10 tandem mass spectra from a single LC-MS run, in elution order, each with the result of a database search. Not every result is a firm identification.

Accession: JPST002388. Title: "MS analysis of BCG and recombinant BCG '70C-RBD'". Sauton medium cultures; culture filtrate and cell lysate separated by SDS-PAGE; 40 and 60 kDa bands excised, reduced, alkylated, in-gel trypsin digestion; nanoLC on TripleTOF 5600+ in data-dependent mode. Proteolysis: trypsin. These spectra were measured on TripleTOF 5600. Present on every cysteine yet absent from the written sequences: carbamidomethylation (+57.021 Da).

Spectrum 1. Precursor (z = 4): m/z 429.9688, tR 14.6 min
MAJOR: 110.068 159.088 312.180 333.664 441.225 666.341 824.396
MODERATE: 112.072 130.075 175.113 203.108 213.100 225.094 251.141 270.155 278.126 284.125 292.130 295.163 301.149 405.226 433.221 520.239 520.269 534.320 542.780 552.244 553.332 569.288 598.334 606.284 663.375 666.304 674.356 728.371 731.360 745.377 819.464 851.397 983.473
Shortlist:
* VQALHSAWGTPQEHR (0.90)
Formula: C75H113N25O22
Calculated monoisotopic mass: 1715.8492 Da
Mass error: -1.8 ppm
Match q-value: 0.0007
What each peak is:
312.180,y2
333.664,y5++
441.225,y3
569.288,y4
666.341,y5
745.377,y13++
824.396,y7

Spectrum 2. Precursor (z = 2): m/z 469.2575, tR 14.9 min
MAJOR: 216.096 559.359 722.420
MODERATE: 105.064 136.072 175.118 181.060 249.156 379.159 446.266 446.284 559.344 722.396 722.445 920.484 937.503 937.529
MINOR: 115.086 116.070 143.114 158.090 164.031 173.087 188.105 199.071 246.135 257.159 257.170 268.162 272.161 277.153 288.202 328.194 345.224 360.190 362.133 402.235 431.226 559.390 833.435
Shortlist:
* SQYITAVR (0.99)
Formula: C41H68N12O13
Calculated monoisotopic mass: 936.5029 Da
Mass error: -2.6 ppm
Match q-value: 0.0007
What each peak is:
158.090,y1-NH3
175.118,y1
188.105,a2
199.071,b2-NH3
216.096,b2
257.159,y2-NH3
272.161,internal TAV
277.153,internal YI
328.194,y3-NH3
345.224,y3
362.133,b3-NH3
379.159,b3
446.266,y4
559.359,y5
722.420,y6
833.435,y7-NH3
937.503,precursor

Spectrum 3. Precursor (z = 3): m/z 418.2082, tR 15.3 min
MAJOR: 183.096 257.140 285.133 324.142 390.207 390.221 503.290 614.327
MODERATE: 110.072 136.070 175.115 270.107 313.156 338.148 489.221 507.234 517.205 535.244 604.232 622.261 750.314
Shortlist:
* HFSYSQLSQR (0.90)
Formula: C55H81N17O17
Calculated monoisotopic mass: 1251.5996 Da
Mass error: +2.5 ppm
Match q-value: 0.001
What each peak is:
110.072,H immonium
257.140,a2
285.133,b2
390.207,y3
503.290,y4
614.327,y5-NH3
622.261,b5
750.314,b6

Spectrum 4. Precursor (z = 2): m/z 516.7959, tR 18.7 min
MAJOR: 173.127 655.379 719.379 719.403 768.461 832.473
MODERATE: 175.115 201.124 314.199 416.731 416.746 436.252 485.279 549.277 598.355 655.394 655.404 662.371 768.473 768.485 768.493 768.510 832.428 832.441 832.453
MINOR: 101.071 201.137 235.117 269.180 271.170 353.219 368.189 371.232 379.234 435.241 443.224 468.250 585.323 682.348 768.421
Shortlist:
* TVIGLNM(ox)LR (0.99)
Formula: C44H81N13O13S
Calculated monoisotopic mass: 1031.5798 Da
Mass error: -2.4 ppm
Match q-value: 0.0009
What each peak is:
173.127,a2
175.115,y1
201.124,b2
353.219,b4-H2O
371.232,b4
416.746,y7++
435.241,y3
549.277,y4
598.355,b6
655.394,y6-CH4SO
662.371,y5
719.379,y6
768.473,y7-CH4SO
832.473,y7

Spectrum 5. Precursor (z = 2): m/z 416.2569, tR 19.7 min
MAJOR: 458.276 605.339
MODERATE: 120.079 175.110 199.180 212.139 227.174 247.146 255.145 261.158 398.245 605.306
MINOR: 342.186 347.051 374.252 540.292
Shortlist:
* LLFVSPR (0.80)
* LIFVSPR (0.05)
The sequence fits with Ile and with Leu.
What each peak is, assuming the first:
120.079,F immonium
199.180,a2
227.174,b2
247.146,internal FV
255.145,y2-NH3
261.158,internal LF
458.276,y4
605.339,y5

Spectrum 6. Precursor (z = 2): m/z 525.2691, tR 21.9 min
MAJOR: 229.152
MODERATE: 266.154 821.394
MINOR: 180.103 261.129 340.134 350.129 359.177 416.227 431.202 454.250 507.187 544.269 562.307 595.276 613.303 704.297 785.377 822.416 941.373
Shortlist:
* IM(ox)TTVCVPI (0.90)
Formula: C45H80N10O14S2
Calculated monoisotopic mass: 1048.5297 Da
Mass error: -5.8 ppm
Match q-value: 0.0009
What each peak is:
229.152,y2
261.129,b2
359.177,internal VCV
704.297,b6-H2O
821.394,b7

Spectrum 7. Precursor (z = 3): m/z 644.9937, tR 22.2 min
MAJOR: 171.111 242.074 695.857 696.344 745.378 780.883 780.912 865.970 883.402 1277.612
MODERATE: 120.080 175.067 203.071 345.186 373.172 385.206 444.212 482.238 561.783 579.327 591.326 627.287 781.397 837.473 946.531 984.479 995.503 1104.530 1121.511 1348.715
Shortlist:
* DSGLAVIGVHTPEYAFEK (0.90)
Formula: C88H133N21O28
Calculated monoisotopic mass: 1931.9629 Da
Mass error: -1.9 ppm
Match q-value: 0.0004
What each peak is:
120.080,F immonium
242.074,b3-H2O
373.172,b4
444.212,b5
695.857,y12++
745.378,y13++
780.912,y14++
865.970,y16++
883.402,y7
984.479,y8
1121.511,y9
1277.612,y11

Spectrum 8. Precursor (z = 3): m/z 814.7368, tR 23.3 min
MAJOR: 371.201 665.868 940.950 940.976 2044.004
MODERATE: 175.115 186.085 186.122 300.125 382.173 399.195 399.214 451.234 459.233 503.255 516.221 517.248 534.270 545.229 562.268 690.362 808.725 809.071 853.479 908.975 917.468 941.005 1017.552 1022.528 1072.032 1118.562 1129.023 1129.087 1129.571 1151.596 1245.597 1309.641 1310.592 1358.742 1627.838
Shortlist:
* GQNVYPM(ox)TLLGTFSPYM(ox)VVHR (0.90)
Formula: C110H168N28O31S2
Calculated monoisotopic mass: 2441.1872 Da
Mass error: +0.6 ppm
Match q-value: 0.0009
What each peak is:
186.085,b2
300.125,b3
371.201,a4
382.173,b4-NH3
399.195,b4
459.233,y7++
545.229,b5-NH3
562.268,b5
808.725,precursor-H2O+++
809.071,precursor-NH3+++
908.975,y16-CH4SO++
917.468,y7
940.976,y16++
1072.032,y18++
1309.641,y11
2044.004,y17

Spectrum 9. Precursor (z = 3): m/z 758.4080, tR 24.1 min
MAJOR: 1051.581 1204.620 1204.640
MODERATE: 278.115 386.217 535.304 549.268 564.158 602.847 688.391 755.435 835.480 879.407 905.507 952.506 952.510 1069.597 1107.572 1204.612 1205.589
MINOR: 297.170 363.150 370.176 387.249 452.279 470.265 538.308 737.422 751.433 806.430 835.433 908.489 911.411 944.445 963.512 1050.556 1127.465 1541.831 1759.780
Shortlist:
* LLDQITAQSVPGSQFATEVLR (0.90)
Formula: C100H165N27O33
Calculated monoisotopic mass: 2272.2063 Da
Mass error: -1.8 ppm
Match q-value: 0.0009
What each peak is:
370.176,internal PGSQ
470.265,b4
688.391,y6
737.422,b7-H2O
755.435,b7
835.480,y7
952.510,b9-H2O
963.512,y8
1050.556,y9
1051.581,b10-H2O
1069.597,b10
1107.572,y10
1204.640,y11

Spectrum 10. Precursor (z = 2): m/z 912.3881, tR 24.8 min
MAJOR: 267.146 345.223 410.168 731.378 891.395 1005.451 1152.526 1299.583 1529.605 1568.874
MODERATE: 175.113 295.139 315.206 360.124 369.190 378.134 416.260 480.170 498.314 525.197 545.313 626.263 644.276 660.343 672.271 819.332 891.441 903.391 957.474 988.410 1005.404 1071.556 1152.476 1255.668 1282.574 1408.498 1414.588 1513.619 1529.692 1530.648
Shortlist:
* FFDDFFNCADEAGIR (0.99)
Formula: C82H110N20O26S
Calculated monoisotopic mass: 1822.7621 Da
Mass error: -0.2 ppm
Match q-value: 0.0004
What each peak is:
267.146,a2
295.139,b2
345.223,y3
410.168,b3
416.260,y4
525.197,b4
545.313,y5
660.343,y6
672.271,b5
731.378,y7
819.332,b6
891.395,y8
903.391,precursor-H2O++
988.410,y9-NH3
1005.451,y9
1152.526,y10
1282.574,y11-NH3
1299.583,y11
1408.498,b11
1414.588,y12
1529.605,y13